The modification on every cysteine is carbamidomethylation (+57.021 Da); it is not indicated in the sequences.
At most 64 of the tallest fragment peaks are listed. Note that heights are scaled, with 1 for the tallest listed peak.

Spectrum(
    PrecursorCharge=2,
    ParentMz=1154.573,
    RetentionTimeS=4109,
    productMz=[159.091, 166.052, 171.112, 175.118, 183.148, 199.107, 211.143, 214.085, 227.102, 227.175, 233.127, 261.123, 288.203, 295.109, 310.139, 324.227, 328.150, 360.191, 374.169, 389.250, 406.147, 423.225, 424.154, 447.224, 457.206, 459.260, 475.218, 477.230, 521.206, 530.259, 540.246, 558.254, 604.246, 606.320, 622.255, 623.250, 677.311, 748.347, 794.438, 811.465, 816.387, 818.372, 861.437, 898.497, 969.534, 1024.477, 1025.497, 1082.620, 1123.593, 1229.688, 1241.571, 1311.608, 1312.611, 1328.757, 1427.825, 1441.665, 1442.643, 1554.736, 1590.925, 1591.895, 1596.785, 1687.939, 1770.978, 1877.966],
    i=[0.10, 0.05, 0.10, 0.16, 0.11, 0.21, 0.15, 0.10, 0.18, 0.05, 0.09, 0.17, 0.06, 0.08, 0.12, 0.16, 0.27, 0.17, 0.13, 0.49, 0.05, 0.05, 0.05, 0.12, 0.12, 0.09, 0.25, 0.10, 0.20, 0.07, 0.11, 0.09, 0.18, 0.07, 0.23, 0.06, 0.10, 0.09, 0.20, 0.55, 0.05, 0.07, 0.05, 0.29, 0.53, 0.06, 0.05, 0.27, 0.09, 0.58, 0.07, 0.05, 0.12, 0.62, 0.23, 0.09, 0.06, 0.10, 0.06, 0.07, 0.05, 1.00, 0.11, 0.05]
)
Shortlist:
- WGSTPLLLEASEYLAAESNEK | 90%
Formula: C103H158N24O36 | Theoretical neutral mass: 2307.1271 Da | Cleavages seen: 5 of 20 | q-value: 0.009 | Measured neutral mass: 2307.131 Da | Order taken from the database: W1-E9, A10-Y13, A16-E17, S18-K21
Peak labels: [(677.311, "y_6"), (477.230, "y_4"), (159.091, "imm(W)"), (748.347, "y_7"), (1311.608, "y_12"), (861.437, "y_8")]

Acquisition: Proteins were digested with trypsin. For these measurements the instrument was Orbitrap Fusion Lumos.